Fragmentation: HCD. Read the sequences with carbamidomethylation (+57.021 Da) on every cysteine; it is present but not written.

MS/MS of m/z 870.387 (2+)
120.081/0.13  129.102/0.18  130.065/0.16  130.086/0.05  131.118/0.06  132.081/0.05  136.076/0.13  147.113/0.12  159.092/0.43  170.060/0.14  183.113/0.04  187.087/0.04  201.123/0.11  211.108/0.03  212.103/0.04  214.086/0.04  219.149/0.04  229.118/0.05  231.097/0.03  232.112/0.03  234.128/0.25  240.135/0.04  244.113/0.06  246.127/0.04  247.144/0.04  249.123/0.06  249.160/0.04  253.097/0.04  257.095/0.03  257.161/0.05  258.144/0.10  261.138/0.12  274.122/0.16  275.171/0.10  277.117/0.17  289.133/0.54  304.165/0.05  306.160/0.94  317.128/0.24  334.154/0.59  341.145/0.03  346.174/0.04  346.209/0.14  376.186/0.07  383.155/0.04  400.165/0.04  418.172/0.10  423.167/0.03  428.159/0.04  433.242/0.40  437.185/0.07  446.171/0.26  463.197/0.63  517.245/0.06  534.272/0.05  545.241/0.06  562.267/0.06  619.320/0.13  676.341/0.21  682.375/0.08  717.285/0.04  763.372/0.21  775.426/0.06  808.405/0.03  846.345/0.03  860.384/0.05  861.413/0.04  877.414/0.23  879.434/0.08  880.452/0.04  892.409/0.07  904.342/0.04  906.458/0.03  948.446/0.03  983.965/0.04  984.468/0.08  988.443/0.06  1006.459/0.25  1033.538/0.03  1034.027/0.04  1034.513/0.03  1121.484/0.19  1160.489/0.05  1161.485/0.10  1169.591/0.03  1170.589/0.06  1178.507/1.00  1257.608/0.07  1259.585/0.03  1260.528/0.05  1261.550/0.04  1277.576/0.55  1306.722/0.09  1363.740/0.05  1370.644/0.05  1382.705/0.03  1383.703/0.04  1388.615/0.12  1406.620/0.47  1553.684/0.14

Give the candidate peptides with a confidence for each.
1. WFEVGDENSGWSAQK - almost certain, 99%

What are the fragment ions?
* 120.08 = Imm-F
* 129.10 = y1-H2O+
* 130.09 = y1-NH3+
* 147.11 = y1+
* 159.09 = Imm-W
* 201.12 = int(EV-CO)
* 211.11 = int(EV-H2O)
* 229.12 = int(EV)
* 249.12 = int(FE-CO)
* 257.16 = y2-H2O+
* 258.14 = y2-NH3+
* 275.17 = y2+
* 277.12 = int(FE)
* 306.16 = a2+
* 334.15 = b2+
* 346.21 = y3+
* 376.19 = int(FEV)
* 418.17 = int(SGWS)
* 433.24 = y4+
* 463.20 = b3+
* 534.27 = a4+
* 562.27 = b4+
* 619.32 = y5+
* 676.34 = y6+
* 763.37 = y7+
* 860.38 = y8-NH3+
* 877.41 = y8+
* 988.44 = y9-H2O+
* 1006.46 = y9+
* 1121.48 = y10+
* 1160.49 = y11-H2O+
* 1161.49 = y11-NH3+
* 1178.51 = y11+
* 1277.58 = y12+
* 1388.62 = y13-H2O+
* 1406.62 = y13+
* 1553.68 = y14+